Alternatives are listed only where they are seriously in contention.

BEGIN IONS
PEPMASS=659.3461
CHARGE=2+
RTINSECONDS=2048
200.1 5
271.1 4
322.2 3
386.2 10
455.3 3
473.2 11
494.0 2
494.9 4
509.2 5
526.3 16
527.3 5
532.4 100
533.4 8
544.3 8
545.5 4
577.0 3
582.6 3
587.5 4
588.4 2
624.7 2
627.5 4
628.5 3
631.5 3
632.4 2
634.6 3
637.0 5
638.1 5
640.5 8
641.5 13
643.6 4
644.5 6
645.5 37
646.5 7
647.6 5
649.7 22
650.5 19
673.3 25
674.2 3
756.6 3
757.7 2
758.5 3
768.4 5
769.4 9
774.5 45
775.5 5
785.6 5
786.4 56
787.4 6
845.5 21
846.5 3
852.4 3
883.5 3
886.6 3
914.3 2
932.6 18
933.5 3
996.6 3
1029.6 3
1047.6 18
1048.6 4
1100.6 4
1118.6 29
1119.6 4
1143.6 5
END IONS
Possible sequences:
1. [Carbamidomethyl]-AAADSAELPLFR	0.70
2. anything else	0.30
Peak assignments: 532.4 y4 | 786.4 b8 | 774.5 y6 | 645.5 y5 | 1118.6 y10 | 673.3 b7 | 845.5 y7 | 932.6 y8 | 1047.6 y9 | 526.3 b6-18 | 473.2 b5 | 386.2 b4 | 769.4 b8-17 | 533.4 y4 iso1 | 544.3 b6 | 646.5 y5 iso1 | 787.4 b8 iso1 | 527.3 b6-18 iso1 | 768.4 b8-18 | 1143.6 b11 | 200.1 b2 | 775.5 y6 iso1 | 1119.6 y10 iso1 | 1100.6 y10-18 | 627.5 y5-18 | 271.1 b3 | 1048.6 y9 iso1 | 455.3 b5-18 | 846.5 y7 iso1 | 1029.6 y9-18 | 933.5 y8 iso1 | 883.5 b9 | 674.2 b7 iso1 | 322.2 y2 | 756.6 y6-18 | 996.6 b10

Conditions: Species: Mycobacterium tuberculosis variant bovis BCG. The sample: strain: BCG; material: membrane vesicles; extract: SDS-PAGE in-gel tryptic digest. enzyme=trypsin. The data come from LTQ Orbitrap Velos Pro. Fragment m/z values are accurate only to about 0.5.